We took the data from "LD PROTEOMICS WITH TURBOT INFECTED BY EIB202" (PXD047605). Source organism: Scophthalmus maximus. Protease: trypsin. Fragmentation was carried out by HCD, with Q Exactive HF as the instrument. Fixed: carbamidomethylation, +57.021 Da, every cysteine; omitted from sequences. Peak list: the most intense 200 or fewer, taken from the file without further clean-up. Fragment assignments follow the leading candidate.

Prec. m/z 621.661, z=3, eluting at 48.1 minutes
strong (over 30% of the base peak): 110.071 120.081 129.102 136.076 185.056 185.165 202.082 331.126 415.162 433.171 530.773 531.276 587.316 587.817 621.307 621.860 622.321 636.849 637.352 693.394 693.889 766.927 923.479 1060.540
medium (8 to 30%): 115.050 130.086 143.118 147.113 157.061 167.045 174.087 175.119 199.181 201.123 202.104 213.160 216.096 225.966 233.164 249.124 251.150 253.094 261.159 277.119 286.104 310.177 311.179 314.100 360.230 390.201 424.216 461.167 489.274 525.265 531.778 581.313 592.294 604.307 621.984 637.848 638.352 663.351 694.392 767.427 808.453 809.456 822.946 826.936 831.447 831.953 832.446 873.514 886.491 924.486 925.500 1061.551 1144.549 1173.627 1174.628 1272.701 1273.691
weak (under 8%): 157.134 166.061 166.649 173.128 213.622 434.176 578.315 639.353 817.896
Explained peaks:
147.113 y1
310.177 y2
424.216 y3
525.265 y4
808.453 y7
923.479 y8
1060.540 y9
530.773 y9++
1173.627 y10
587.316 y10++
1272.701 y11
636.849 y11++
693.394 y12++
766.927 y13++
831.447 y14++
202.082 b2
331.126 b3
129.102 y1-H2O
130.086 y1-NH3
578.315 y10-H2O++
822.946 y14-NH3++
185.056 b2-NH3
314.100 b3-NH3
461.167 b4-NH3
604.307 b11-H2O++
174.087 a2
185.165 internal IV-CO
213.160 internal IV
216.096 internal TN
233.164 internal FI-CO
249.124 internal EF-CO
251.150 internal IH
253.094 internal HN[Deamidated]
261.159 internal FI
277.119 internal EF
360.230 internal FIV
390.201 internal EFI
489.274 internal EFIV
110.071 immonium H
120.081 immonium F
136.076 immonium Y
531.276 y9++ iso1
531.778 y9++ iso2
587.817 y10++ iso1
637.352 y11++ iso1
637.848 y11++ iso2
693.889 y12++ iso1
694.392 y12++ iso2
767.427 y13++ iso1
809.456 y7 iso1
831.953 y14++ iso1
924.486 y8 iso1
1061.551 y9 iso1
1174.628 y10 iso1
Interpretation: SNEFIVIHN[Deamidated]GIITNYK (almost certain)
Mods: deamidation on N9; Formula: C85H131N21O26; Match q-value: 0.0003; From protein: glutamine--fructose-6-phosphate transaminase (isomerizing) (gfpt1, A0A2U9BSG3); Residues: 115-130; Taxon: Scophthalmus maximus